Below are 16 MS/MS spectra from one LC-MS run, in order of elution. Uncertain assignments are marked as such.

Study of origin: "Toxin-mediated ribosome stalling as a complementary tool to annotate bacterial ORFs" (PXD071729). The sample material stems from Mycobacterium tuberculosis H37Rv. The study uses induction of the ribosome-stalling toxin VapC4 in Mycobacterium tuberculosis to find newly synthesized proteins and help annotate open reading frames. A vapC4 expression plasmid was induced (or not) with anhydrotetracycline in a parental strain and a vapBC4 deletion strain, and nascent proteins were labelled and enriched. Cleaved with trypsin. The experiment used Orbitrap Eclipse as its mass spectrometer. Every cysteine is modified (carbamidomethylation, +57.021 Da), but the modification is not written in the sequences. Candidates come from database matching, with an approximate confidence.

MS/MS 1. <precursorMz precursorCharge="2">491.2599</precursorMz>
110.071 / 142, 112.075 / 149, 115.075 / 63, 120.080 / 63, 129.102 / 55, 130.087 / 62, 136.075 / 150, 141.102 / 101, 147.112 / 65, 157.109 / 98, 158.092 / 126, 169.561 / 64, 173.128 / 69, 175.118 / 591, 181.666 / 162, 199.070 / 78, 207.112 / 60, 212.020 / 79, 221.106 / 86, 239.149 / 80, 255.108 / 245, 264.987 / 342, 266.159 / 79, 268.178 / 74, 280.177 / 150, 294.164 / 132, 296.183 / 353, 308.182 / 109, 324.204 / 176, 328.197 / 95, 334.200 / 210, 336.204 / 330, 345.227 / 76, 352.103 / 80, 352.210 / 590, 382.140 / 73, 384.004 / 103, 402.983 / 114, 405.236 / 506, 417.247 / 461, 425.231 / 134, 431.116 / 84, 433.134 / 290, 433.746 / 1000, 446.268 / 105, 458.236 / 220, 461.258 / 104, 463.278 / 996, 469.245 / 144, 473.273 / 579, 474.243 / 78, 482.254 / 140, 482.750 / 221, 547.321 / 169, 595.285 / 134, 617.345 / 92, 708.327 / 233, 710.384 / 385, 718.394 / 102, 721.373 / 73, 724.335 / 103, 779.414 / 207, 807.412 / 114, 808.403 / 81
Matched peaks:
* 136.08 = immonium Y
* 157.11 = y1-H2O
* 158.09 = y1-NH3
* 175.12 = y1
* 255.11 = b2-NH3
* 328.20 = y3-NH3
* 345.23 = y3
* 425.23 = y7-NH3^2
* 433.75 = y7^2
* 446.27 = y4
* 482.25 = precursor-H2O^2
* 482.75 = precursor-NH3^2
* 547.32 = y5
* 708.33 = b6
* 710.38 = y6
* 807.41 = b7
Top candidate: DRYTTAVR (0.99)
Chemical formula: C41H68N14O14
Intensity explained: 31%
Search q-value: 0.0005
Measured neutral mass: 980.505 Da

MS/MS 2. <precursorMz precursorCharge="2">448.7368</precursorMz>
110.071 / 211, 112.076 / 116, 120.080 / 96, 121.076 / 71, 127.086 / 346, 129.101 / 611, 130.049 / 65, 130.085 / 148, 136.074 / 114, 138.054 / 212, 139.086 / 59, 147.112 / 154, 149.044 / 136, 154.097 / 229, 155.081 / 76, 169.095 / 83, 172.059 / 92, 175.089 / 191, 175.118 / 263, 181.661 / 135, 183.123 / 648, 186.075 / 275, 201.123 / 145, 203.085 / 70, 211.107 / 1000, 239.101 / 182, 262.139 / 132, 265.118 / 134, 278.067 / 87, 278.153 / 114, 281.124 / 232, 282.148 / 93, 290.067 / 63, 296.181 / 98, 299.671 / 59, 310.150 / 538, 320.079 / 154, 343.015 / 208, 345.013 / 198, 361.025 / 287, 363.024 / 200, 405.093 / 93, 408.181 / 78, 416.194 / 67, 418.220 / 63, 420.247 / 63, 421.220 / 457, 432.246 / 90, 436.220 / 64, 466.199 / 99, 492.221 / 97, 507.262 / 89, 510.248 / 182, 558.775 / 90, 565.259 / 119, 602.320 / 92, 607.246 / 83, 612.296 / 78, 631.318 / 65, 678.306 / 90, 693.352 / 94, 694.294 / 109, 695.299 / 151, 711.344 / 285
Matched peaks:
* 120.08 = immonium F
* 129.10 = y1-H2O
* 130.09 = y1-NH3
* 147.11 = y1
* 169.10 = b2-NH3
* 278.15 = y2
* 418.22 = y4-H2O
* 436.22 = y4
* 507.26 = y5
* 711.34 = y7
Top candidate: GKGFAGTMK (0.90)
Chemical formula: C39H65N11O11S
Intensity explained: 15%
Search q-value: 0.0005
Measured neutral mass: 895.459 Da

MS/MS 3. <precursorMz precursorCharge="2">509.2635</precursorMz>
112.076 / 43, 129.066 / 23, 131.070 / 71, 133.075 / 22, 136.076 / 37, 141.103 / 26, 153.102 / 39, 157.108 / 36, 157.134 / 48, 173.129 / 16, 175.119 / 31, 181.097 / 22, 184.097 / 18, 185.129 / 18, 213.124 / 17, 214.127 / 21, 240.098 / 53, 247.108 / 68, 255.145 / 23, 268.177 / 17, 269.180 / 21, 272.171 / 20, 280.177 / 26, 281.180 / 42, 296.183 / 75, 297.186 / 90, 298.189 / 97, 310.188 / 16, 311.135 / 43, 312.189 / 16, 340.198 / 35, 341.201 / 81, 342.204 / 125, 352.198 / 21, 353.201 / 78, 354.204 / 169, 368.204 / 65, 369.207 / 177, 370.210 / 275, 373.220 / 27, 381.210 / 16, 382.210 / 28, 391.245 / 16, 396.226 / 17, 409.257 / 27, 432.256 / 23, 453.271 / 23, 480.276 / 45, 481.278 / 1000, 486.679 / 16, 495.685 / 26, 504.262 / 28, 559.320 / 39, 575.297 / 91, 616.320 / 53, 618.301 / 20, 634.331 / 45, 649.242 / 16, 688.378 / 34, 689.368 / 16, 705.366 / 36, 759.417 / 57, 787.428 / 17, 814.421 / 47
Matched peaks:
* 157.11 = y1-H2O
* 175.12 = y1
* 240.10 = b2-H2O
* 255.15 = y2-NH3
* 272.17 = y2
* 311.14 = b3-H2O
* 504.26 = y4
* 575.30 = y5
* 688.38 = y6
* 759.42 = y7
Top candidate: EQAIATMPR isolated at M+1 (0.90)
Chemical formula: C42H73N13O14S
Intensity explained: 11%
Measured neutral mass: 1016.512 Da (M+1 peak)

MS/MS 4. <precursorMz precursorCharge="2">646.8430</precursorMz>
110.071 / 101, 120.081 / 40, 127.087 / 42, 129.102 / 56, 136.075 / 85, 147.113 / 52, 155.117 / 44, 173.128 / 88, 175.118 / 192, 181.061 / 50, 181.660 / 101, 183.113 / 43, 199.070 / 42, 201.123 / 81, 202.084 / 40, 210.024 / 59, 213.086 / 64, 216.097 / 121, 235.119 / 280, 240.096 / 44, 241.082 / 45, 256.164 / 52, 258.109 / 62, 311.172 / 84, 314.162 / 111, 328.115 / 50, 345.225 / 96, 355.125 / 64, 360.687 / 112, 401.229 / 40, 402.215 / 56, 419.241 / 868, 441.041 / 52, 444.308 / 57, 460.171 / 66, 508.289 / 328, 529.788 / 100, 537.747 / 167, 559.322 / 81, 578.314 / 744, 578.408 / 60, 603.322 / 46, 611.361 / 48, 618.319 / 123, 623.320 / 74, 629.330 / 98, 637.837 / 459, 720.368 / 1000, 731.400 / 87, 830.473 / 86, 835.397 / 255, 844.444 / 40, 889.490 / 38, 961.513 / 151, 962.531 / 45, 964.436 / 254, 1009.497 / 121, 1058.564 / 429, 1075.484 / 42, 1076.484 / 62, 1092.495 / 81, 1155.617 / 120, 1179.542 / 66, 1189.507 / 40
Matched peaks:
* 110.07 = immonium H
* 175.12 = y1
* 235.12 = b2
* 314.16 = b3-H2O
* 529.79 = y10^2
* 578.31 = y11^2
* 618.32 = y6
* 629.33 = internal-PMVLTS
* 637.84 = precursor-H2O^2
* 731.40 = y7
* 830.47 = y8
* 961.51 = y9
* 1058.56 = y10
* 1155.62 = y11
Top candidate: HPPMVLTSSAPR (0.99)
Chemical formula: C56H93N17O16S
Intensity explained: 35%
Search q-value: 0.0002
Measured neutral mass: 1291.671 Da

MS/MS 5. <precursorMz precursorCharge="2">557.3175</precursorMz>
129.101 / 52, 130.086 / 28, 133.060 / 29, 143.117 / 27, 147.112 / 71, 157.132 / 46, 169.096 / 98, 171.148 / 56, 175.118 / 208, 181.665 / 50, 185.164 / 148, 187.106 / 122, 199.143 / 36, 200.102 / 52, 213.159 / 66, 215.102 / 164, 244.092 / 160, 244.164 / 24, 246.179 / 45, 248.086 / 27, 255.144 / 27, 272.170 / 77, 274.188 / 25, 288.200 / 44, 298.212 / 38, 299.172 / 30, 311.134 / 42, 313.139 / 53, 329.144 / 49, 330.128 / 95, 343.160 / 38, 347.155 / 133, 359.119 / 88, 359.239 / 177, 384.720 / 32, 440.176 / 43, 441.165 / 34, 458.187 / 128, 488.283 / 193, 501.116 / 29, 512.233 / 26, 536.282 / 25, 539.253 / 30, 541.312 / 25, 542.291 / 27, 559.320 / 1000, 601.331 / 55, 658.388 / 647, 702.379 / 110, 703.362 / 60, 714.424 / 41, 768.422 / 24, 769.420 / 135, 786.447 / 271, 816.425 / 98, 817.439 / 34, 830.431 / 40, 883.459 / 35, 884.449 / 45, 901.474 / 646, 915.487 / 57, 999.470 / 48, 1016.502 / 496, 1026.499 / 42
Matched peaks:
* 175.12 = y1
* 185.16 = a2
* 213.16 = b2
* 255.14 = y2-NH3
* 272.17 = y2
* 299.17 = internal-VAQ
* 601.33 = y5
* 702.38 = y6
* 830.43 = y7
* 883.46 = y8-H2O
* 884.45 = y8-NH3
* 901.47 = y8
Top candidate: LVAQTSLEPR (0.99)
Chemical formula: C48H84N14O16
Intensity explained: 22%
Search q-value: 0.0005
Measured neutral mass: 1112.620 Da
Likely co-fragmented peptide: VDDQVAEAIR (2+, m/z 558.29): b2 215.10, y2 288.20, b3 330.13, y3 359.24, b4 458.19, y4 488.28, y5 559.32, y6 658.39, y7 786.45

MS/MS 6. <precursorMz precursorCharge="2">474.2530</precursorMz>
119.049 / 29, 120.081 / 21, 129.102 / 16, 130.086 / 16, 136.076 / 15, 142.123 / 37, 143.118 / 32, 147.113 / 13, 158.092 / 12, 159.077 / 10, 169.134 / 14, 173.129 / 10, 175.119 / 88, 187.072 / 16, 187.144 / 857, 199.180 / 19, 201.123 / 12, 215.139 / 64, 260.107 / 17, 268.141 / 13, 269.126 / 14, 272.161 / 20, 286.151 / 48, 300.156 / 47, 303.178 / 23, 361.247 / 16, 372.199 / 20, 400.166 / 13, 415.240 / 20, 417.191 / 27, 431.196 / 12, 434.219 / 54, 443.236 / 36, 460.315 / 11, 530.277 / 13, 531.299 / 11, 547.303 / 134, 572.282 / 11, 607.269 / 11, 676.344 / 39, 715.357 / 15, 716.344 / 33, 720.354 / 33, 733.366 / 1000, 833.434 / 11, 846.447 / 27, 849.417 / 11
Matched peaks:
* 158.09 = y1-NH3
* 159.08 = internal-GE-CO
* 175.12 = y1
* 187.07 = internal-GE
* 187.14 = a2
* 215.14 = b2
* 260.11 = internal-MQ
* 272.16 = b3
* 286.15 = y2-NH3
* 300.16 = internal-IGE
* 303.18 = y2
* 417.19 = y3-NH3
* 431.20 = internal-GELM
* 434.22 = y3
* 530.28 = y4-NH3
* 547.30 = y4
* 676.34 = y5
* 715.36 = y6-H2O
* 716.34 = y6-NH3
* 733.37 = y6
* 846.45 = y7
Top candidate: TIGELMQR (0.99)
Chemical formula: C39H70N12O13S
Intensity explained: 85%
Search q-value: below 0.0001
Measured neutral mass: 946.491 Da
Likely co-fragmented peptide: RTNAENEFVTIK (3+, m/z 474.58): y1 147.11, y3 361.25, b3 372.20, b4 443.24, y4 460.32, b5 572.28

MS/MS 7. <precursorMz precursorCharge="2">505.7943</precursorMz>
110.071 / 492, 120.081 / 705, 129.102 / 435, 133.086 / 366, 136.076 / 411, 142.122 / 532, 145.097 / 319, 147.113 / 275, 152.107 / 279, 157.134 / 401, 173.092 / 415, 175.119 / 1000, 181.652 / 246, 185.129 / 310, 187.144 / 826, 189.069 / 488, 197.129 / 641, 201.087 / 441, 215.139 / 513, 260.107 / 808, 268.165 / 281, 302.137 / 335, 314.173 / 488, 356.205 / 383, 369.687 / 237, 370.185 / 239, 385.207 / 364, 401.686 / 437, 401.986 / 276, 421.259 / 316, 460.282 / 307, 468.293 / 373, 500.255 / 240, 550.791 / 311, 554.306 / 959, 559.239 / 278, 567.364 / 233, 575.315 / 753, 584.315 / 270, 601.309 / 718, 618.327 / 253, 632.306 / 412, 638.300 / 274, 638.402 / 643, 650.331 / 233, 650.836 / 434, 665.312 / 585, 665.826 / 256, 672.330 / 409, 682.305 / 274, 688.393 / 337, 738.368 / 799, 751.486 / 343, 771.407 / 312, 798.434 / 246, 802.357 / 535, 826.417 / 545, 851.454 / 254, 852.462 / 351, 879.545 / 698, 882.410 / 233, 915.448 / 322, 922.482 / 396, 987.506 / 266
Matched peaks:
* 110.07 = immonium H
* 129.10 = y1-H2O
* 147.11 = y1
* 189.07 = b2
* 260.11 = b3
* 468.29 = y4
* 567.36 = y5
* 638.40 = y6
* 751.49 = y7
* 879.55 = y9
Top candidate: MGALAVHIAK (0.98)
Chemical formula: C45H79N13O11S
Intensity explained: 18%
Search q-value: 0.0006
Measured neutral mass: 1009.574 Da

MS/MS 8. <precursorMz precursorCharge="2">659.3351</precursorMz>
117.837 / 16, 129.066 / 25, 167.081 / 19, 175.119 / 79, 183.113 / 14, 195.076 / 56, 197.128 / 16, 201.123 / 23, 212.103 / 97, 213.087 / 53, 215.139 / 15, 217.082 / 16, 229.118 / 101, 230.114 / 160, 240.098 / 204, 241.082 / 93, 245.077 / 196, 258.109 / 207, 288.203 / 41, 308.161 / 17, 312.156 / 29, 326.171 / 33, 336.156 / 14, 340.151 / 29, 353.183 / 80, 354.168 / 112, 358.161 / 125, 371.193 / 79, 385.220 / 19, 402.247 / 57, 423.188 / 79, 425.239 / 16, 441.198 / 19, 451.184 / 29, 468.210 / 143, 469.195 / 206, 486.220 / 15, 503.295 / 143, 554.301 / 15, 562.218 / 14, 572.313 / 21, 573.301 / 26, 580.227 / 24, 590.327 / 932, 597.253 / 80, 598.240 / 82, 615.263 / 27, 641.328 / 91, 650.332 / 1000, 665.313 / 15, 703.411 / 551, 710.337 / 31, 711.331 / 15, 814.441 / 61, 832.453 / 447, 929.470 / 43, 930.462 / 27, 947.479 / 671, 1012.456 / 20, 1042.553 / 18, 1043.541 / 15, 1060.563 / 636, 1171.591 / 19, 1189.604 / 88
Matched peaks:
* 175.12 = y1
* 183.11 = internal-IS-H2O
* 201.12 = internal-IS
* 217.08 = internal-DE-CO
* 229.12 = internal-LD
* 230.11 = a2
* 240.10 = b2-H2O
* 241.08 = b2-NH3
* 245.08 = internal-DE
* 258.11 = b2
* 288.20 = y2
* 340.15 = internal-ELD-H2O
* 353.18 = b3-H2O
* 354.17 = b3-NH3
* 358.16 = internal-ELD
* 371.19 = b3
* 385.22 = y3-NH3
* 402.25 = y3
* 468.21 = b4-H2O
* 469.20 = b4-NH3
* 486.22 = b4
* 503.30 = y4
* 572.31 = y5-H2O
* 573.30 = y5-NH3
* 590.33 = y5
* 597.25 = b5-H2O
* 598.24 = b5-NH3
* 615.26 = b5
* 650.33 = precursor-H2O^2
* 703.41 = y6
* 710.34 = b6-H2O
* 814.44 = y7-H2O
* 832.45 = y7
* 929.47 = y8-H2O
* 930.46 = y8-NH3
* 947.48 = y8
* 1012.46 = b9-H2O
* 1042.55 = y9-H2O
* 1043.54 = y9-NH3
* 1060.56 = y9
* 1171.59 = y10-H2O
* 1189.60 = y10
Top candidate: QELDEISTNIR (0.99)
Chemical formula: C54H92N16O22
Intensity explained: 91%
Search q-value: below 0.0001
Measured neutral mass: 1316.656 Da

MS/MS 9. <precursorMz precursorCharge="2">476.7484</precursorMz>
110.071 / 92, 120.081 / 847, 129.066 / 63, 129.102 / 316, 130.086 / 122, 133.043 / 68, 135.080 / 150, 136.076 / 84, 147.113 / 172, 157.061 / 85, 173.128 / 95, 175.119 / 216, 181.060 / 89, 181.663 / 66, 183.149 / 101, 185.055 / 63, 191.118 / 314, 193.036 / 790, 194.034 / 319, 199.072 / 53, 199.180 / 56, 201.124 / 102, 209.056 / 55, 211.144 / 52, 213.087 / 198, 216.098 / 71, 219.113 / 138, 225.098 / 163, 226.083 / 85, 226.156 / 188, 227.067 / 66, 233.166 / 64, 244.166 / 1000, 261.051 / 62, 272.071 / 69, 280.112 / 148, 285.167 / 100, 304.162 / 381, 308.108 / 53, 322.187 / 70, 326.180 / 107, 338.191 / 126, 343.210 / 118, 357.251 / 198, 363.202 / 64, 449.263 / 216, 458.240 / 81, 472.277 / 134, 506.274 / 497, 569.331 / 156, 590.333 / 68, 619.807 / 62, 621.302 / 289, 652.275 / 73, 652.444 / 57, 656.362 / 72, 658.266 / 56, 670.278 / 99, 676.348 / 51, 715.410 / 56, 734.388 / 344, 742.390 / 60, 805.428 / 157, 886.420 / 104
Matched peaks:
* 120.08 = immonium F
* 136.08 = immonium Y
* 175.12 = y1
* 191.12 = a2
* 219.11 = b2
* 326.18 = y3-NH3
* 343.21 = y3
* 506.27 = y4
* 621.30 = y5
* 734.39 = y6
* 805.43 = y7
Top candidate: FALDYPAR (0.99)
Chemical formula: C45H65N11O12
Intensity explained: 30%
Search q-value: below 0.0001
Measured neutral mass: 951.482 Da
Likely co-fragmented peptide: NECFLSHKDDSPDLPK (4+, m/z 476.22): y1 147.11, y2 244.17, y3 357.25, y4 472.28, y5 569.33, y6 656.36, y8 886.42

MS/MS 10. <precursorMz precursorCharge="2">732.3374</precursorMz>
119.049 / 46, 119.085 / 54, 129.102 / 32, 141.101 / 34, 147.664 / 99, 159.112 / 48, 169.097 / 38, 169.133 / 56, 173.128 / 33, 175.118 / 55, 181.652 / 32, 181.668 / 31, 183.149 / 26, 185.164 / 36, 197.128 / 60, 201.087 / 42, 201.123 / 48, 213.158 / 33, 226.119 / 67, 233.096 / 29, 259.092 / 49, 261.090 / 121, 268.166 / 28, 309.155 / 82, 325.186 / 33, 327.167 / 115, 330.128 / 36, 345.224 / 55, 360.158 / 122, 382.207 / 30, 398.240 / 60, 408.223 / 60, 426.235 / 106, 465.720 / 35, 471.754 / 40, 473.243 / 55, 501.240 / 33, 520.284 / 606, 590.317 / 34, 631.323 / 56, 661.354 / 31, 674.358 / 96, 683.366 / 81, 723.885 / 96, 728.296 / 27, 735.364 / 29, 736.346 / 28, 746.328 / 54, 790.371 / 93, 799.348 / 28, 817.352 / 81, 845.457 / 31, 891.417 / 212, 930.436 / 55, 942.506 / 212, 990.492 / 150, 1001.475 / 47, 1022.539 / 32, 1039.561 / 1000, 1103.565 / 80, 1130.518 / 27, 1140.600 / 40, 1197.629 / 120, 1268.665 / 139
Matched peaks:
* 728.30 = b8-H2O
* 799.35 = b9-H2O
* 817.35 = b9
* 930.44 = b10
* 1001.48 = b11
* 1130.52 = b12
Top candidate: AACAESGVALAEEVS (0.90)
Chemical formula: C59H98N16O25S
Intensity explained: 5%
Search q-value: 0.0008
Measured neutral mass: 1462.660 Da
Likely co-fragmented peptide: VPAGTPPITPEMVR (2+, m/z 732.90): y1 175.12, b2 197.13, b3 268.17, b4 325.19, b5 426.24, y5 631.32, y7 845.46, y8 942.51, y9 1039.56, y11 1197.63, y12 1268.67

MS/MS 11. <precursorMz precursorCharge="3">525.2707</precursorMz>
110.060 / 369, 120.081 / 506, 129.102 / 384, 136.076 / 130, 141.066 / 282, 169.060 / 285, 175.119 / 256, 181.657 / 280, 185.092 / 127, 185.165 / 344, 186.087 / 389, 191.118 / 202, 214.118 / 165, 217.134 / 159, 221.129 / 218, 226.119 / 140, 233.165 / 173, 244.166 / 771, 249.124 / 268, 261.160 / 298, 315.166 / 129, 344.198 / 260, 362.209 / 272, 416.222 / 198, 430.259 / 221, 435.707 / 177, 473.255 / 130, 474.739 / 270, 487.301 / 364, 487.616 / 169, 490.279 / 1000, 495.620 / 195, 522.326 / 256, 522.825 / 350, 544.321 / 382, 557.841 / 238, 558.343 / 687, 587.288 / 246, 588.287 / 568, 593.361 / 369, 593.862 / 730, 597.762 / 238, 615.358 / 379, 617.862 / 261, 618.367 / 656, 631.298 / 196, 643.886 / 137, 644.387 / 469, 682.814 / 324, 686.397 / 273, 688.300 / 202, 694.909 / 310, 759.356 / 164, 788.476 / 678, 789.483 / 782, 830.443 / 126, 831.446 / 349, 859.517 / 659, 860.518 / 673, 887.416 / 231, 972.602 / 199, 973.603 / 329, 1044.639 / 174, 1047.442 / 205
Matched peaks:
* 175.12 = y1
* 487.30 = y4
* 544.32 = y5
* 615.36 = y6
* 686.40 = y7
* 688.30 = b6
Top candidate: CAVLDEVTAAGLQAR (0.90)
Chemical formula: C65H112N20O23S
Intensity explained: 9%
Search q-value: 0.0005
Measured neutral mass: 1572.790 Da
Likely co-fragmented peptide: ANTTAAALAGLKPAFR (3+, m/z 524.97): b2 186.09, y4 490.28, y7 788.48, y8 859.52, y9 972.60

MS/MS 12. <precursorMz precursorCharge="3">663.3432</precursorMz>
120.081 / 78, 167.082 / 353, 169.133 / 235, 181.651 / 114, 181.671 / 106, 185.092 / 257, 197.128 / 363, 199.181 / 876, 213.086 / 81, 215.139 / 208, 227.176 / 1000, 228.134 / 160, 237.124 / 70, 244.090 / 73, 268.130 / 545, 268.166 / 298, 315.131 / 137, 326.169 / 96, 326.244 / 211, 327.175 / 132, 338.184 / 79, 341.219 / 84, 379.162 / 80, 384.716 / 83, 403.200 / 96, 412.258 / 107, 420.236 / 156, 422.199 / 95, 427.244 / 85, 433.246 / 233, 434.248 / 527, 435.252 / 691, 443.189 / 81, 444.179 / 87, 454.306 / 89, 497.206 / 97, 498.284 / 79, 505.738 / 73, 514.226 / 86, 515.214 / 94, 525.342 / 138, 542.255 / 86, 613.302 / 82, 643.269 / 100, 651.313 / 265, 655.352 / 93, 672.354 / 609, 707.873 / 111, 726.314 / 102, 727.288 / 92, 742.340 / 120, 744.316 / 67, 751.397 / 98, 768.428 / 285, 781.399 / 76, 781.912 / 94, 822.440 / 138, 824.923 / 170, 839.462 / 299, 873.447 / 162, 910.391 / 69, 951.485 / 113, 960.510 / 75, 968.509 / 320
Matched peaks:
* 120.08 = immonium F
* 215.14 = a2
* 338.18 = y2
* 651.31 = y5
* 672.35 = y11^2
* 707.87 = y12^2
* 824.92 = y14^2
* 873.45 = y15^2
Top candidate: EIPSFAPPKELQPSEYR (0.90)
Chemical formula: C91H138N22O28
Intensity explained: 14%
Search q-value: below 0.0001
Measured neutral mass: 1987.008 Da

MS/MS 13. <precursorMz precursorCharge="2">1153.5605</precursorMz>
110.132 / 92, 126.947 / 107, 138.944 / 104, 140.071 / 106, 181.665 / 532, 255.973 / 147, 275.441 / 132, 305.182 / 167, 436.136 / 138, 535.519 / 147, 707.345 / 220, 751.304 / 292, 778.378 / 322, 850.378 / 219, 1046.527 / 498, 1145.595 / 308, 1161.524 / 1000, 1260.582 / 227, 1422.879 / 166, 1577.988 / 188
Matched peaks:
* 305.18 = y3
* 751.30 = y7
* 778.38 = b9-H2O
* 850.38 = y8
* 1046.53 = b11
* 1145.60 = b12
* 1161.52 = y11
* 1260.58 = y12
Top candidate: (pyro)-QIVADGGTAIHVPVDVSDEDSAK (0.60); else another sequence or form (0.40)
Measured neutral mass: 2305.106 Da

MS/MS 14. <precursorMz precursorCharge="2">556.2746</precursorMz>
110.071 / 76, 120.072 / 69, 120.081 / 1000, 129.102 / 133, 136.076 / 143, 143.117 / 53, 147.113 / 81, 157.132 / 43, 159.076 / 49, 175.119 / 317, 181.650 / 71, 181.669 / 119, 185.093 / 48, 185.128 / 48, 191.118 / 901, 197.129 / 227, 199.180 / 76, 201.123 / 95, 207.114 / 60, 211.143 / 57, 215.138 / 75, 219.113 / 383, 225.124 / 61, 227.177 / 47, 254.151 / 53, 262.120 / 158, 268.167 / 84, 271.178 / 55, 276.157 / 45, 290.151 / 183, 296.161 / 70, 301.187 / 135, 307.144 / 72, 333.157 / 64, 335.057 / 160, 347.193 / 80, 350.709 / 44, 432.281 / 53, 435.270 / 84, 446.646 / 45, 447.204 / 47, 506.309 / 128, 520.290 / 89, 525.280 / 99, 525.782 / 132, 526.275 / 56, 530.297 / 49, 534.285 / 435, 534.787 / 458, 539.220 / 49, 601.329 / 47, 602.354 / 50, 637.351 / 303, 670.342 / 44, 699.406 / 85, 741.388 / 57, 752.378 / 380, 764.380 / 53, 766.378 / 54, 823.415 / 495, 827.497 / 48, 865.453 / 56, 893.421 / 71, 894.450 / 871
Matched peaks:
* 120.08 = immonium F
* 136.08 = immonium Y
* 175.12 = y1
* 191.12 = a2
* 219.11 = b2
* 601.33 = y5
* 764.38 = y6
* 893.42 = y7
Top candidate: FAEYLTDPR (0.95)
Chemical formula: C51H74N12O16
Intensity explained: 30%
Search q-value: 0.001
Measured neutral mass: 1110.535 Da
Likely co-fragmented peptide: AFAADMAFLR (2+, m/z 556.78): b3 290.15, y3 435.27, y4 506.31, y5 637.35, y6 752.38, y7 823.42, y8 894.45

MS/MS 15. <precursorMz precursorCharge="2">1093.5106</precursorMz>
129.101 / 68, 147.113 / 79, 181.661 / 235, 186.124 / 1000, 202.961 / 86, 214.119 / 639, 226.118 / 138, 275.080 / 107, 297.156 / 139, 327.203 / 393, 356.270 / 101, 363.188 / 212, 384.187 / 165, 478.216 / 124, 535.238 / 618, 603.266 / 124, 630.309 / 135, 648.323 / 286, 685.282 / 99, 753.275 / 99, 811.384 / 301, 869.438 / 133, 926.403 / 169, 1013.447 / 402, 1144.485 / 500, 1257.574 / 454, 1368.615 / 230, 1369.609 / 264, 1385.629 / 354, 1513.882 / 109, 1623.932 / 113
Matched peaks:
* 129.10 = y1-H2O
* 147.11 = y1
* 186.12 = a2
* 214.12 = b2
* 275.08 = internal-NC
* 327.20 = b3
* 363.19 = y3
* 478.22 = y4
* 535.24 = y5
* 630.31 = y6-H2O
* 648.32 = y6
* 811.38 = y7
* 1013.45 = y9
* 1144.49 = y10
* 1257.57 = y11
* 1385.63 = y12
Top candidate: NVITNCVQLMSDYIGDSEK (0.99)
Chemical formula: C91H148N24O34S2
Intensity explained: 72%
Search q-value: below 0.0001
Measured neutral mass: 2185.007 Da

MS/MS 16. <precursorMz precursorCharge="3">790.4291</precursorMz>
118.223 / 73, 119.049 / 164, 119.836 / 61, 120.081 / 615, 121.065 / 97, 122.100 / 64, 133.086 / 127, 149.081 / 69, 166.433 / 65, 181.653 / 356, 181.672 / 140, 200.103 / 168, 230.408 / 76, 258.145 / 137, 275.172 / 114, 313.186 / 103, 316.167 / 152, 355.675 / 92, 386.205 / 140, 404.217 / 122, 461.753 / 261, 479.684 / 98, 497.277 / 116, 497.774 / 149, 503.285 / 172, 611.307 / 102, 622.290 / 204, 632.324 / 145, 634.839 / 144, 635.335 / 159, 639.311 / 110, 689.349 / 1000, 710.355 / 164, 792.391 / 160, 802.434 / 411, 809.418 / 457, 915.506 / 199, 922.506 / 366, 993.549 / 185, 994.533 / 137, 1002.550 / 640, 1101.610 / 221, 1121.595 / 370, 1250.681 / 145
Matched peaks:
* 120.08 = immonium F
* 200.10 = b3
* 258.15 = y2-NH3
* 275.17 = y2
* 313.19 = internal-IAQ
* 386.21 = y3-H2O
* 404.22 = y3
* 503.29 = y4
* 622.29 = b7-NH3
* 632.32 = y5
* 639.31 = b7
* 689.35 = y6
* 710.36 = b8
* 792.39 = b9-NH3
* 802.43 = y7
* 809.42 = b9
* 915.51 = y8
* 922.51 = b10
* 993.55 = b11
* 1002.55 = y9
* 1101.61 = y10
* 1121.60 = b12
Top candidate: AAGPDNLAVIAQFVSLLGEVEQK (0.99)
Chemical formula: C106H173N27O34
Intensity explained: 69%
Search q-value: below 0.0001
Measured neutral mass: 2368.265 Da